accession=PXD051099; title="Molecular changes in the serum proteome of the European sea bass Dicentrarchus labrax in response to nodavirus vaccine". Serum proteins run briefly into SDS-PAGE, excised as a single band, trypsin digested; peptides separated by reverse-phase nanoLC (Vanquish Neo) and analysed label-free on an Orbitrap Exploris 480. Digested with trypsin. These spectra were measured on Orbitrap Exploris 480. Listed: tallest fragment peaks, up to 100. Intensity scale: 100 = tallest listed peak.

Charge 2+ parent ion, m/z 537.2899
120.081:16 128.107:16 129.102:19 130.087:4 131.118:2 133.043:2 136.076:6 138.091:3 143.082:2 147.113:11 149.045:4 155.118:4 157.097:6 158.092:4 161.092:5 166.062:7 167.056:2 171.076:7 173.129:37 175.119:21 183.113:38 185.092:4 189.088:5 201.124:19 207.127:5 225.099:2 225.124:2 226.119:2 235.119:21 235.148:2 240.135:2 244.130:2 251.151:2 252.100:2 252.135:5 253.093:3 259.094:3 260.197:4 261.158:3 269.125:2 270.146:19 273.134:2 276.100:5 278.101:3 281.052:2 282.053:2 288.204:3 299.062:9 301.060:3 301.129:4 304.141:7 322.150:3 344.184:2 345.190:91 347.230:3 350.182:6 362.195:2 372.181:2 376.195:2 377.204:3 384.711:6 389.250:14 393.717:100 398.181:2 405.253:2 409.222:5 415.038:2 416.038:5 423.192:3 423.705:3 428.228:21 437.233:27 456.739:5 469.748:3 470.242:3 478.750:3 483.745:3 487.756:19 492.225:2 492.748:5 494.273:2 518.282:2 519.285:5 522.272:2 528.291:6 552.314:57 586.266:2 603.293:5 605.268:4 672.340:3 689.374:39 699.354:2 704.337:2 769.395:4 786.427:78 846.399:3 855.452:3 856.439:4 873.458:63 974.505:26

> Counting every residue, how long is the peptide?
Length: 9 residues.

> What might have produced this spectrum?
VTSPHYTLR (confidence 99%)

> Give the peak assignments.
136.076 (imm. Y), 157.097 (internal-SP-CO), 158.092 (y1-NH3), 161.092 (internal-TS-CO), 171.076 (internal-TS-H2O), 173.129 (a2), 175.119 (y1), 183.113 (b2-H2O), 185.092 (internal-SP), 189.088 (internal-TS), 201.124 (b2), 235.119 (internal-PH), 270.146 (b3-H2O), 273.134 (internal-HY-CO), 288.204 (y2), 301.129 (internal-HY), 304.141 (internal-SPH-H2O), 322.150 (internal-SPH), 345.190 (y5 2+), 384.711 (y6-H2O 2+), 389.250 (y3), 393.717 (y6 2+), 398.181 (internal-PHY), 428.228 (y7-H2O 2+), 437.233 (y7 2+), 478.750 (y8-H2O 2+), 487.756 (y8 2+), 494.273 (a5), 522.272 (b5), 528.291 (parent-H2O 2+), 552.314 (y4), 672.340 (y5-NH3), 689.374 (y5), 769.395 (y6-NH3), 786.427 (y6), 855.452 (y7-H2O), 856.439 (y7-NH3), 873.458 (y7), 974.505 (y8)

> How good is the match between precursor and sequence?
The calculated m/z comes out at 537.2905, for an error of -1.2 ppm.